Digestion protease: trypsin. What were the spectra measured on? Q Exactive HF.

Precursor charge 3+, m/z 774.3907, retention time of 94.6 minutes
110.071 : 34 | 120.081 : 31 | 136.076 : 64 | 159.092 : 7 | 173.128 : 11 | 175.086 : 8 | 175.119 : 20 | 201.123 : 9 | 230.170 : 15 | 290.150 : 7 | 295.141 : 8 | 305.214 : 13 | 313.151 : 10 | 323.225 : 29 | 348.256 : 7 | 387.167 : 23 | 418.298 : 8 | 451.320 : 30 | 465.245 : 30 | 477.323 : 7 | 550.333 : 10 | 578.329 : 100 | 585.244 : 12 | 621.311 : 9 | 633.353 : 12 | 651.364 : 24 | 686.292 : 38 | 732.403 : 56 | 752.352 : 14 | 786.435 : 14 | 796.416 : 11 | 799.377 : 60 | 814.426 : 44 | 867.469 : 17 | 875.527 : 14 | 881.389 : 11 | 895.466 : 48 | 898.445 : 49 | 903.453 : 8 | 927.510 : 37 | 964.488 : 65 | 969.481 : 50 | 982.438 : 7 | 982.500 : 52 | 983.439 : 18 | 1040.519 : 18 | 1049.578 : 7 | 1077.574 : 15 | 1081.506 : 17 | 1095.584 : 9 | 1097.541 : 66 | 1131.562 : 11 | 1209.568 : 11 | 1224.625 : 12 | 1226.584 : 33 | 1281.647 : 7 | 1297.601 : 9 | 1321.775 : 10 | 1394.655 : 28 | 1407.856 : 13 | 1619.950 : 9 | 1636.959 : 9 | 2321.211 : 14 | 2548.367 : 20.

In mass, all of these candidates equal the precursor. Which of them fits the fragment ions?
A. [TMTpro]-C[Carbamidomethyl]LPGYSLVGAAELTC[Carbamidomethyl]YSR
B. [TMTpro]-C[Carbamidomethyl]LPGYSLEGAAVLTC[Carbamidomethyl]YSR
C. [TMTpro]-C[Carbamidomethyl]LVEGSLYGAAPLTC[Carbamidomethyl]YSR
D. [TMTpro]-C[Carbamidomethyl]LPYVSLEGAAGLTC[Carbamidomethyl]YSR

B, which is [TMTpro]-C[Carbamidomethyl]LPGYSLEGAAVLTC[Carbamidomethyl]YSR. b and y ions that find a matching peak: 11 for A, 17 for B, 6 for C and 7 for D.

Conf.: 0.99
Matched peaks:
136.076 imm Y
173.128 internal-SL-CO
175.119 y_1
201.123 internal-SL
305.214 whole tag
465.245 b_1
550.333 a_2
578.329 b_2
585.244 y_4
686.292 y_5
732.403 b_4
799.377 y_6
867.469 a_5
895.466 b_5
898.445 y_7
964.488 b_6-H2O
969.481 y_8
982.500 b_6
1040.519 y_9
1077.574 b_7-H2O
1095.584 b_7
1097.541 y_10
1209.568 y_11-NH3
1224.625 b_8
1226.584 y_11
1281.647 b_9